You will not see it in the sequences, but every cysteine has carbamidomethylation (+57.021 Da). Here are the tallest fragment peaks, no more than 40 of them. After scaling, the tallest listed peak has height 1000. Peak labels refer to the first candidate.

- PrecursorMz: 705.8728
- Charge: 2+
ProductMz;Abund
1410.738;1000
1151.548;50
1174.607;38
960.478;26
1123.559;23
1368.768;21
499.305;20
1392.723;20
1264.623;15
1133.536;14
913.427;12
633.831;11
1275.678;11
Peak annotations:
960.478 → y8
1174.607 → y9
913.427 → b7
1151.548 → b9
1264.623 → b10
1133.536 → b9-H2O
1410.738 → precursor
Peptide: HVK[hydroxyisobutyryl]DFAETHIK - uncertain

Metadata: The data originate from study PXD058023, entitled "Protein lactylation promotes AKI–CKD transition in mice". Species of origin: Mus musculus. Recorded for this sample: material: kidney. Proteolysis was carried out with trypsin. The instrument was timsTOF Pro. Charge deconvolution was applied to those fragments whose charge was readable.